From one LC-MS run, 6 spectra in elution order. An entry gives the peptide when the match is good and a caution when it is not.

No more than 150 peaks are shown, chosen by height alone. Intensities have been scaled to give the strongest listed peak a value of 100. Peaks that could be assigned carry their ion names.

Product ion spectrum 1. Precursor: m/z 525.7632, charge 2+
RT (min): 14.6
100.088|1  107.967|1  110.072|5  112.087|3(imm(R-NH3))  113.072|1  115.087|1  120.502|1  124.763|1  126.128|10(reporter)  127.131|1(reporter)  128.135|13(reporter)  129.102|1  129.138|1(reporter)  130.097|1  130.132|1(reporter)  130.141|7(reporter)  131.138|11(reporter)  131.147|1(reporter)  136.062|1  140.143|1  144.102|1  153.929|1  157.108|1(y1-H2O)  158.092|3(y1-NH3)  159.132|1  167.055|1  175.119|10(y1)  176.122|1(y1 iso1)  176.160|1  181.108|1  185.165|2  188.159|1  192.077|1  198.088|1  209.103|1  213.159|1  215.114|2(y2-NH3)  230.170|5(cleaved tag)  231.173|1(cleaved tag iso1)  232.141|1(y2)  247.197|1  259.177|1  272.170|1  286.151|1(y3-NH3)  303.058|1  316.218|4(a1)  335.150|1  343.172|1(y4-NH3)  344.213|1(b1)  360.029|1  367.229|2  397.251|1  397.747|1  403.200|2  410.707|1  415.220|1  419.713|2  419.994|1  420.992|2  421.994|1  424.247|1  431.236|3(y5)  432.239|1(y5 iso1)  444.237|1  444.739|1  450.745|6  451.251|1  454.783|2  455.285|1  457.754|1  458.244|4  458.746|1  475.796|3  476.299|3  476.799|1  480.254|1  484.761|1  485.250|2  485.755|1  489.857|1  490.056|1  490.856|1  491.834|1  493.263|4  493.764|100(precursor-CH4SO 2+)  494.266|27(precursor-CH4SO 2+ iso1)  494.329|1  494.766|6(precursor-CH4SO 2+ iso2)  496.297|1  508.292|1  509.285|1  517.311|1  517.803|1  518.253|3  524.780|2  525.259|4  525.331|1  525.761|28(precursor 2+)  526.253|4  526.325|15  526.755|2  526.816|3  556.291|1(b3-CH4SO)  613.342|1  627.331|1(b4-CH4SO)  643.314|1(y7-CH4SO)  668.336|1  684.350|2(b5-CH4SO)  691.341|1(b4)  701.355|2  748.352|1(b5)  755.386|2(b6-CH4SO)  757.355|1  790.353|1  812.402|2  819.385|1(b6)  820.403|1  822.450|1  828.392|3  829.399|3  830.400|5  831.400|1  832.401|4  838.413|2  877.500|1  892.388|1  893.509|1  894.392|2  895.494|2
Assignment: (tmt)-NM(ox)EAGAGR - probable
Mods: a TMT 6/10/11-plex tag on the N-terminus and oxidation on M2; Precursor mass error: -0.8 ppm; From protein: Triokinase/FMN cyclase (Tkfc, Q8VC30); Location: 536-543; Order taken from the database: M2-E3

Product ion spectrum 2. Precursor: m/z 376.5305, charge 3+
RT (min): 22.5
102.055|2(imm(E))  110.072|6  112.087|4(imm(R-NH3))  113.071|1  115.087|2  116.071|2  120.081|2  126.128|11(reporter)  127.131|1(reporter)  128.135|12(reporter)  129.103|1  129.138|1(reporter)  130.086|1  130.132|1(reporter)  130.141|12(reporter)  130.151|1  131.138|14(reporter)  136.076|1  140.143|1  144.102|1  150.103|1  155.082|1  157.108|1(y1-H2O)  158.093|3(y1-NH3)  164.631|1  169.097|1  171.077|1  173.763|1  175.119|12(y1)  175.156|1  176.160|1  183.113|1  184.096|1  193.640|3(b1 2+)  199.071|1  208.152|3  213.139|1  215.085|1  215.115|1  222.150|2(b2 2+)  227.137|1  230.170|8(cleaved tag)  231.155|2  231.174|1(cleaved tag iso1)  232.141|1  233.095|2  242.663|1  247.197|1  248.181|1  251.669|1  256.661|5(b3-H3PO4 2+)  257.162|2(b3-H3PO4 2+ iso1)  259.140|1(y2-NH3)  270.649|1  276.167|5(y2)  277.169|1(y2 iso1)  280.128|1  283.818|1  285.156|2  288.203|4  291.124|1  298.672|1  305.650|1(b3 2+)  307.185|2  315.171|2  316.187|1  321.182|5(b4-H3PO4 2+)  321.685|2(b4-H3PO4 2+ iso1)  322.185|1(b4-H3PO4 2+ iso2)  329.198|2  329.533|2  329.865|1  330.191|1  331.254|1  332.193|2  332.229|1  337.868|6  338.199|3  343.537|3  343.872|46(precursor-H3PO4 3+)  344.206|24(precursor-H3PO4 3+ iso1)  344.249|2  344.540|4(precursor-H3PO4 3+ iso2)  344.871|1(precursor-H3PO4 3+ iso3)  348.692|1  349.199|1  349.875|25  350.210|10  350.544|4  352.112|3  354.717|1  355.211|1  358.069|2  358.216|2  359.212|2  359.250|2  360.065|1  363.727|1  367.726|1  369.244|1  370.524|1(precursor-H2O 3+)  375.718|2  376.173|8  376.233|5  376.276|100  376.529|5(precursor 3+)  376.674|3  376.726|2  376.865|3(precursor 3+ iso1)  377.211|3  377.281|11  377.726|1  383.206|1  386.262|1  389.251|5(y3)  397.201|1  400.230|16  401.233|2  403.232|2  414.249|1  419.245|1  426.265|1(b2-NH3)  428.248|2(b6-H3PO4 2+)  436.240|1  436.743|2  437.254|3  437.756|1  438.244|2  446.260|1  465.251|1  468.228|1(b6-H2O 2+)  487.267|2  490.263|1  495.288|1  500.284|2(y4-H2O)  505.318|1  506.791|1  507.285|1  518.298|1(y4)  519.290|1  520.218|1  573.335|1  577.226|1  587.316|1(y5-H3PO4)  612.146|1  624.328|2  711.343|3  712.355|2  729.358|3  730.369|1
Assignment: (tmt)-RGS(ph)ELTR - secure
Mods: a TMT 6/10/11-plex tag on the N-terminus and phosphorylation on S3; Precursor mass error: -0.2 ppm; From protein: DENN domain-containing protein 2A (Dennd2a, Q8C4S8); Location: 93-99; Order taken from the database: none

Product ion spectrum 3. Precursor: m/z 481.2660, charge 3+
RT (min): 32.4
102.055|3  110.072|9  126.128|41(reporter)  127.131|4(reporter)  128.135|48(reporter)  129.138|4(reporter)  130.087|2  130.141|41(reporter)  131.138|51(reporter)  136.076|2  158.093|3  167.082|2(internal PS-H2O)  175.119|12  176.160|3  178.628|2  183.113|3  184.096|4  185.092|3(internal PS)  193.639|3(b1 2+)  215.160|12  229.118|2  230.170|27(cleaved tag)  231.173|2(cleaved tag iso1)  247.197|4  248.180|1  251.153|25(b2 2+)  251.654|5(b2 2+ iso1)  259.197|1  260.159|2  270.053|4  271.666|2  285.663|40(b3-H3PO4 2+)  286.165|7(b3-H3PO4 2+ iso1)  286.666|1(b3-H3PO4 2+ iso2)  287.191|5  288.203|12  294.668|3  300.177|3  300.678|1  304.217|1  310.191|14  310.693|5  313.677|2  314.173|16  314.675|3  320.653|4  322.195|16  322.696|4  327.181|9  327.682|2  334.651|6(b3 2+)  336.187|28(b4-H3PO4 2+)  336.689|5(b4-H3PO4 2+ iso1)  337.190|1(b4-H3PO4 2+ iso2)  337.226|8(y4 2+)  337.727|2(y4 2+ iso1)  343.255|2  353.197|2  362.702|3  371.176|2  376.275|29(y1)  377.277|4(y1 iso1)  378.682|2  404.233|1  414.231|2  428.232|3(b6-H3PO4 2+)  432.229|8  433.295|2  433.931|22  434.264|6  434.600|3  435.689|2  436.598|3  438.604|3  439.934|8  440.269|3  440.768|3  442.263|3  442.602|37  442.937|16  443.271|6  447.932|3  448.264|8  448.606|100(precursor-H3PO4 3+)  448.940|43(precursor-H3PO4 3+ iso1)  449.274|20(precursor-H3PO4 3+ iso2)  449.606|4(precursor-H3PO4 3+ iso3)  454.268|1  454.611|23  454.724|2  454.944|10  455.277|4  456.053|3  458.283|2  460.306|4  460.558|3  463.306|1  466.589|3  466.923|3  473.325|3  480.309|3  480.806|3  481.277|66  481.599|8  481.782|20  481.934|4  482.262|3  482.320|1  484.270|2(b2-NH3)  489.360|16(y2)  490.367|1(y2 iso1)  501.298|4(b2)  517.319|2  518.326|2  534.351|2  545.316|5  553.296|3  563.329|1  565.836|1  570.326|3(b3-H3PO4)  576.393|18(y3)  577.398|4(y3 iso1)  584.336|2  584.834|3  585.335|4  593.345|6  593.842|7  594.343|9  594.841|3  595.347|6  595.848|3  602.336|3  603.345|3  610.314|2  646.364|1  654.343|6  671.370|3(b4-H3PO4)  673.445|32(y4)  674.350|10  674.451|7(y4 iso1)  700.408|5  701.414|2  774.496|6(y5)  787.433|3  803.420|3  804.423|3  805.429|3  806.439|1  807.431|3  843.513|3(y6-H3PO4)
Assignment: (tmt)-RDS(ph)TPSLK(tmt) - secure
Mods: a TMT 6/10/11-plex tag on the N-terminus, phosphorylation on S3 and a TMT 6/10/11-plex tag on K8; Precursor mass error: +1.3 ppm; From protein: Low density lipoprotein receptor adapter protein 1 (Ldlrap1, Q8C142); Location: 196-203; Order taken from the database: none

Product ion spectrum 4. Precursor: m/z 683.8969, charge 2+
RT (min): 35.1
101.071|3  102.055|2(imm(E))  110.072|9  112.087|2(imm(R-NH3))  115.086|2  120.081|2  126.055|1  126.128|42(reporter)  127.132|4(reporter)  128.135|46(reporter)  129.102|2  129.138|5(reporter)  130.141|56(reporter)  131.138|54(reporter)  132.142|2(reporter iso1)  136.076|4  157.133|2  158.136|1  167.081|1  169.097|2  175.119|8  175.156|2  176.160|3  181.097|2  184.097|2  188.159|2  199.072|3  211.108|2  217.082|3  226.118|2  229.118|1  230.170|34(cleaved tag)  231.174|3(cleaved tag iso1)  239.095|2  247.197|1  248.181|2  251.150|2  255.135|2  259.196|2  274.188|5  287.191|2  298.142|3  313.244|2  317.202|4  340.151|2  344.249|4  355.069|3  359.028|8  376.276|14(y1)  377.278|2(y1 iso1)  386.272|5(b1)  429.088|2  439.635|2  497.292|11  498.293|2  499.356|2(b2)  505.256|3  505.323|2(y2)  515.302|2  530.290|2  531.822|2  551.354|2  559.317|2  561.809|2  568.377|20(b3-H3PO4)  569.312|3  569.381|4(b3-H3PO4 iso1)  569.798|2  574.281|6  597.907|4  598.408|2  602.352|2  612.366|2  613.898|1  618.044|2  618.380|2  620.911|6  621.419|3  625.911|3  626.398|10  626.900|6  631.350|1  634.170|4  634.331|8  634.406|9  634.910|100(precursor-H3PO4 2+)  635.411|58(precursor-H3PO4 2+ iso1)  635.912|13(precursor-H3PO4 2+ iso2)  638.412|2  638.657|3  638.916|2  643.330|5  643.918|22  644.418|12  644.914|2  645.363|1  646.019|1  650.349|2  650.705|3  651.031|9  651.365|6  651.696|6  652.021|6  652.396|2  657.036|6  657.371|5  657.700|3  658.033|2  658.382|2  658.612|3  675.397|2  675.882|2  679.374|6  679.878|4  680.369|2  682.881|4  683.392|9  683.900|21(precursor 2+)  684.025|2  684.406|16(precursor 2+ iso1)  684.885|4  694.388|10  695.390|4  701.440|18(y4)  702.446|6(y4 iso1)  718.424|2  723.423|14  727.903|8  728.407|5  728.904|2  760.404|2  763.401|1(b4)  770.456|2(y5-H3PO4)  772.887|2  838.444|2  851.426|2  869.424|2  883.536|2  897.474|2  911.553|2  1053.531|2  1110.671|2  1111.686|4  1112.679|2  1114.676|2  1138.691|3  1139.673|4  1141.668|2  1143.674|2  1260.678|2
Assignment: (tmt)-RLS(ph)PVEK(tmt) - secure
Mods: a TMT 6/10/11-plex tag on the N-terminus, phosphorylation on S3 and a TMT 6/10/11-plex tag on K7; Precursor mass error: +0.4 ppm; From protein: Transcription factor ETV6 (Etv6, P97360); Location: 213-219; Order taken from the database: none

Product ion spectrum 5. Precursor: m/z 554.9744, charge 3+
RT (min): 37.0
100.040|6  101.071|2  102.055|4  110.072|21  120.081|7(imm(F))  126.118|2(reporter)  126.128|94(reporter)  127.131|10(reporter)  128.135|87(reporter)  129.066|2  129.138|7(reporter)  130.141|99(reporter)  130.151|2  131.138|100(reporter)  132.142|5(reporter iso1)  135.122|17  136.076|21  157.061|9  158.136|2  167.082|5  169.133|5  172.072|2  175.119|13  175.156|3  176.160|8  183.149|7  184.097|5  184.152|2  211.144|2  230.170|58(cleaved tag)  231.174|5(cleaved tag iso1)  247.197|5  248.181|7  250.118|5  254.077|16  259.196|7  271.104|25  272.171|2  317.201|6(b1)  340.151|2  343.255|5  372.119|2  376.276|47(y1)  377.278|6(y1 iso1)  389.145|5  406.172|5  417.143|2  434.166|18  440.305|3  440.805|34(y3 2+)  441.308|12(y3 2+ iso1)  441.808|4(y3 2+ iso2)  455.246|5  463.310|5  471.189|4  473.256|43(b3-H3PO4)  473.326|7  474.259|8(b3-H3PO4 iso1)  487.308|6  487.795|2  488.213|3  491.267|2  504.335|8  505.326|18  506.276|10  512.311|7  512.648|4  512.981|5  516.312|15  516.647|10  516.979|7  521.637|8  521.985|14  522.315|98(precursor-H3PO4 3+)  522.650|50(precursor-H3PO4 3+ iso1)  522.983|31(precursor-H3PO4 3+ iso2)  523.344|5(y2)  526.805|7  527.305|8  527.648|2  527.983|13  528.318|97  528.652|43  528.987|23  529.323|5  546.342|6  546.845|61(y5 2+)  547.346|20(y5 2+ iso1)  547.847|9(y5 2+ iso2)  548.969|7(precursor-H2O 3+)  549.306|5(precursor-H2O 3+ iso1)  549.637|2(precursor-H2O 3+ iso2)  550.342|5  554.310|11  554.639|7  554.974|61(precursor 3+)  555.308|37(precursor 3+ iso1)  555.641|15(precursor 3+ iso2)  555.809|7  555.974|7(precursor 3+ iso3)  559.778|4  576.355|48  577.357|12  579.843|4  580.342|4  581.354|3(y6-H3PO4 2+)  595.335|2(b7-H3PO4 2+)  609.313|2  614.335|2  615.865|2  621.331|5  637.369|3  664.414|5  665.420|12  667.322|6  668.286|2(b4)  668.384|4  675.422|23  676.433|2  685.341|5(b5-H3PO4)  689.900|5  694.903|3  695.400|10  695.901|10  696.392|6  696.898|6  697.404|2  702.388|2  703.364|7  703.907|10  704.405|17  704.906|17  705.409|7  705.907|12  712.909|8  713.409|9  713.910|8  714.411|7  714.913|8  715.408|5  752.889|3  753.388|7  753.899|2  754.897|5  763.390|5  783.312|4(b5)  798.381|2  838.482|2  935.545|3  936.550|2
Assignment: (tmt)-SSS(ph)PDK(tmt)FK(tmt) - probable
Mods: a TMT 6/10/11-plex tag on the N-terminus, phosphorylation on S3, a TMT 6/10/11-plex tag on K6 and a TMT 6/10/11-plex tag on K8; Precursor mass error: +0.9 ppm; From protein: Coiled-coil domain-containing protein 6 (Ccdc6, D3YZP9); Location: 410-417; Order taken from the database: S2-S3

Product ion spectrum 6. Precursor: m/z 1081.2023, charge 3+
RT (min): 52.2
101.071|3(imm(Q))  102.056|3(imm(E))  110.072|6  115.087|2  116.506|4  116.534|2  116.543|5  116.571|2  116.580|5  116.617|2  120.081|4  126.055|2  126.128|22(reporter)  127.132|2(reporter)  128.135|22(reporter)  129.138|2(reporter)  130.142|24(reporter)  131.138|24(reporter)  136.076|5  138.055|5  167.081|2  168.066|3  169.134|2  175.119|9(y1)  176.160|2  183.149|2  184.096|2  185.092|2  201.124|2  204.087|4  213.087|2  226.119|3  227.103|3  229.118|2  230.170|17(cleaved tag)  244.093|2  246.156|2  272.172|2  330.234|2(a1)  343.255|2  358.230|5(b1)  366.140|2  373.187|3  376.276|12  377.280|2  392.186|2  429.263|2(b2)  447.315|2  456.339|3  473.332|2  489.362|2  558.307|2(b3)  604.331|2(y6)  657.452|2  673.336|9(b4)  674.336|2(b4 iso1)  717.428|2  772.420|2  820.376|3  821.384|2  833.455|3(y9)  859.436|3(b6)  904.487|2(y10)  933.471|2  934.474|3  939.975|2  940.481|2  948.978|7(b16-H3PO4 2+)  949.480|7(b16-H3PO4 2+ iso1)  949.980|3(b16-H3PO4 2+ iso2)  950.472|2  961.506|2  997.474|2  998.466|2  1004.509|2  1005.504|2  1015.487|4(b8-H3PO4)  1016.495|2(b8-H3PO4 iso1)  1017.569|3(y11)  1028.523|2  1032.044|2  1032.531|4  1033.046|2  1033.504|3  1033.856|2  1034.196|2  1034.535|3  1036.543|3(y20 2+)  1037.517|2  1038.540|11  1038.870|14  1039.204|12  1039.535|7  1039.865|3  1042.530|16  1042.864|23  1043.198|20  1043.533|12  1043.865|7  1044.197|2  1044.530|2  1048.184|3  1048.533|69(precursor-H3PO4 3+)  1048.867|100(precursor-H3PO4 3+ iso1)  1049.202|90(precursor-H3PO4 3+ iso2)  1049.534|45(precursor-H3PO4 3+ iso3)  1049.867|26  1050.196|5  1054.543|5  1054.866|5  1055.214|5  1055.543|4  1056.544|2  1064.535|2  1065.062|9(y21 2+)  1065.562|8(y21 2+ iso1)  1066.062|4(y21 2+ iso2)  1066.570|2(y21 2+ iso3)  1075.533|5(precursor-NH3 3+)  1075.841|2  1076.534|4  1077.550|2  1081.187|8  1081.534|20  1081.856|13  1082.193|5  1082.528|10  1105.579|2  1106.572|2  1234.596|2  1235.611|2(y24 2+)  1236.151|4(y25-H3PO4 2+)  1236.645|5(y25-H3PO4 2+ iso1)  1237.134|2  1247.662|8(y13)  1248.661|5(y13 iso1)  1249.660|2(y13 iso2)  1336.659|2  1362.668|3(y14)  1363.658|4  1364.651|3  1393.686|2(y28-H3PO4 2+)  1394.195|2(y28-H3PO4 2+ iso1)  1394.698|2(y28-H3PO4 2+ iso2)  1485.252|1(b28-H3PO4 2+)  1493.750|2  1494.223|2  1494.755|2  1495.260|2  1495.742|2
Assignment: (tmt)-QAEDVSSS(ph)GPRETLLDTELASAAAGTSLR - favoured; (tmt)-QAEDVSS(ph)SGPRETLLDTELASAAAGTSLR - outside chance; (tmt)-QAEDVSSSGPRET(ph)LLDTELASAAAGTSLR - outside chance
The peaks do not settle the modification site.
From protein: FK506-binding protein 15 (Fkbp15, Q6P9Q6); Location: 1120-1148

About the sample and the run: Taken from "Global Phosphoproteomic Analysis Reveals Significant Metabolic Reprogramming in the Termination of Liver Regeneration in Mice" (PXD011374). Species sampled: Mus musculus. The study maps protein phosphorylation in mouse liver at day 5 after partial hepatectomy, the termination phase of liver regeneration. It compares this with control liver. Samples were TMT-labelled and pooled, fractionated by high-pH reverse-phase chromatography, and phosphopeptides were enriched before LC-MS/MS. Experimental condition: material: liver; extract: phosphopeptides (IMAC enrichment). Proteolytic enzyme: trypsin. Acquisition: HCD on Q Exactive Plus.